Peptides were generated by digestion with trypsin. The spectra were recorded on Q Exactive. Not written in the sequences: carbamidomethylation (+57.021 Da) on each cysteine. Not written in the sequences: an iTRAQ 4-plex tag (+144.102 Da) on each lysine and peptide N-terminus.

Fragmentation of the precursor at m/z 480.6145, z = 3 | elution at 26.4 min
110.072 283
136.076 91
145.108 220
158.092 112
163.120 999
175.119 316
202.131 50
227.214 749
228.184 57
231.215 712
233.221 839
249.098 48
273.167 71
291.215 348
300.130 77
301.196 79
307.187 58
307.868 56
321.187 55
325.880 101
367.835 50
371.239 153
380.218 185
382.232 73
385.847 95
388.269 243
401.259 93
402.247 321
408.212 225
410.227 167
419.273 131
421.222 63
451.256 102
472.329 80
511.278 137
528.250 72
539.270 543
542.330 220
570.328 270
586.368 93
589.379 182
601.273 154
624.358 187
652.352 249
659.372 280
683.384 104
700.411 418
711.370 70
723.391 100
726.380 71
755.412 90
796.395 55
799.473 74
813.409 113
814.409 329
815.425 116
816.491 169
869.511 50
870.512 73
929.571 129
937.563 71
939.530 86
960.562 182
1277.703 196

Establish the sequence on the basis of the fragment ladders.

Neutral mass 1438.822 Da (precursor m/z 480.6145, 3+).

Start at 19.018 (water plus a proton) and follow the y series from the C-terminus:
y1 291.215: +272.197 = K(+144.10)
y2 419.273: +128.058 = Q
y4 589.379: +170.106 = a gap, perhaps A + V, or G + L/I
From the last y ion to the whole peptide (MH+): 850.45 = unidentified residues

b ladder from the N-terminus, baseline proton = 1.007:
b1 273.167: +272.160 = Q with the terminal +144.10
b2 410.227: +137.060 = H
b3 539.270: +129.043 = E
b4 652.352: +113.082 = L/I
b5 723.391: +71.039 = A

Joining the ladders at b 723.391 and y 589.379: 128.07 = Q

What the steps support is QHELAQ[170.106]QK; they leave the rest open. L = Leu or Ile.

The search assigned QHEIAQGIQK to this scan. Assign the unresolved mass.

GI accounts for the 170.106 gap (calc. 170.106).
Whole peptide: calculated 1438.814 Da, measured 1438.822.

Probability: 0.90
Peak assignments:
  539.270 b3
  700.411 y5-NH3
  291.215 y1
  402.247 y2-NH3
  110.072 Imm-H
  652.352 b4
  145.108 whole tag
  624.358 a4
  589.379 y4
  410.227 b2
  511.278 b8 2+
  419.273 y2
  723.391 b5
  382.232 a2
  273.167 b1